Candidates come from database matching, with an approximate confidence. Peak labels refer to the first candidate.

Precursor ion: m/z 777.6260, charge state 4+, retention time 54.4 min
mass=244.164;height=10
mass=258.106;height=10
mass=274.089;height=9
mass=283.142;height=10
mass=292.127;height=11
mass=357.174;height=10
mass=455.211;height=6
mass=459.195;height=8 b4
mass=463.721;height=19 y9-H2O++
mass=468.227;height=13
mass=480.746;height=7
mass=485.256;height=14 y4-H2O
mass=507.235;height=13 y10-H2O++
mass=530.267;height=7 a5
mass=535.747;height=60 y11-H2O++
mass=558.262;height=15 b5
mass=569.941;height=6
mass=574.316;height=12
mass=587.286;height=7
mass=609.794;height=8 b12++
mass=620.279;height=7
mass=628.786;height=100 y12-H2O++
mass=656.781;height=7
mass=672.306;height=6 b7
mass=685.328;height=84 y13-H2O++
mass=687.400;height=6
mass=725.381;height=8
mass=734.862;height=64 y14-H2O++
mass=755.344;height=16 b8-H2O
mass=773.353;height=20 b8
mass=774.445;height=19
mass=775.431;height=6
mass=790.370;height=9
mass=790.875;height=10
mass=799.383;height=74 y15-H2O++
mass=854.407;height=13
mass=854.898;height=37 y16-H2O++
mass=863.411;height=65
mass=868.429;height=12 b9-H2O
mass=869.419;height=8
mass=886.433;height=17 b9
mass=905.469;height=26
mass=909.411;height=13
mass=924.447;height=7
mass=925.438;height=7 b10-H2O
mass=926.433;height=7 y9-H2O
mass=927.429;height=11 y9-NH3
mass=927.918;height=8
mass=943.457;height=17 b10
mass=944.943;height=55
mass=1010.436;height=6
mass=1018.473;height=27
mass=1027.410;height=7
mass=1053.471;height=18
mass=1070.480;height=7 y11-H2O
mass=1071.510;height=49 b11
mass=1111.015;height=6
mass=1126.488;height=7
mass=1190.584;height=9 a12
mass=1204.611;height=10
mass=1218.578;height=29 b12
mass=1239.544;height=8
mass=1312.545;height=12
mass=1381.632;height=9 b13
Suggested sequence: FSSHVGGTLGQFYQ[Ammonia-loss]EVLWGSPAASDDGRR
Certainty: 35%

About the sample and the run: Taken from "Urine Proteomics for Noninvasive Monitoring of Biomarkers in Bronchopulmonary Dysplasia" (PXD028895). The sample was prepared from Homo sapiens. Sample conditions: material: urine; time: within 72 hours of birth; extract: MStern Blotting tryptic digest. Protein digestion was performed with trypsin. The instrument in this experiment was Q Exactive; ions were fragmented by HCD.